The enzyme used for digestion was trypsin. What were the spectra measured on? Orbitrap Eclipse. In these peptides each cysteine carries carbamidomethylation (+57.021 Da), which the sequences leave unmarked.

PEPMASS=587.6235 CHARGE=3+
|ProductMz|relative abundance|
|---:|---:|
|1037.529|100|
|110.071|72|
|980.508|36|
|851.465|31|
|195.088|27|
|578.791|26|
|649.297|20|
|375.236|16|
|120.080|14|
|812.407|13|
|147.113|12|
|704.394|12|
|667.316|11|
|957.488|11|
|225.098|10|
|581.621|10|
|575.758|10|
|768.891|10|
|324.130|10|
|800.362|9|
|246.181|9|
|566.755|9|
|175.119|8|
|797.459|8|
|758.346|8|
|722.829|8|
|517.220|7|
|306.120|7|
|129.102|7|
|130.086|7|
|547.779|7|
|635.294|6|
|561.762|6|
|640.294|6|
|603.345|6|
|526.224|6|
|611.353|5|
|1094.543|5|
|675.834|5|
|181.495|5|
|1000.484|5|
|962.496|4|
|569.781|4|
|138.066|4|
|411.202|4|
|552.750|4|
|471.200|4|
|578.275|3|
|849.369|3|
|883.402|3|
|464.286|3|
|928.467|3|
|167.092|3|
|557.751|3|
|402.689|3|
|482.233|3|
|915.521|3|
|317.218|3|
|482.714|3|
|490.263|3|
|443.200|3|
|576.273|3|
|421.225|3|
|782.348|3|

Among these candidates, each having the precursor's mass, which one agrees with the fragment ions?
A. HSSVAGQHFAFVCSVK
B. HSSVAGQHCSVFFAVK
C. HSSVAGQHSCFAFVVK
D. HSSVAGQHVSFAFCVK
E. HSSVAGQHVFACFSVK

Candidate B. Matched ions (b and y): 14 for A, 23 for B, 15 for C, 14 for D and 14 for E.

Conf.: 0.99
Explained peaks: 147.113 y_1, 246.181 y_2, 317.218 y_3, 464.286 y_4, 611.353 y_5, 797.459 y_7, 957.488 y_8, 1094.543 y_9, 547.779 y_9^2, 675.834 y_12^2, 768.891 y_14^2, 812.407 y_15^2, 225.098 b_2, 411.202 b_4, 482.233 b_5, 667.316 b_7, 402.689 b_8^2, 482.714 b_9^2, 526.224 b_10^2, 575.758 b_11^2, 649.297 b_12^2, 722.829 b_13^2, 758.346 b_14^2, 129.102 y_1-18, 130.086 y_1-17, 517.220 b_10-18^2, 566.755 b_11-18^2, 640.294 b_12-18^2, 581.621 p-18^3, 110.071 H immonium, 120.080 F immonium
Probably co-isolated: HGEFTLDTVR/2 at m/z 587.80, with 175.119 y_1, 195.088 b_2, 324.130 b_3, 375.236 y_3, 471.200 b_4, 490.263 y_4, 603.345 y_5, 704.394 y_6, 800.362 b_7, 851.465 y_7, 980.508 y_8, 1037.529 y_9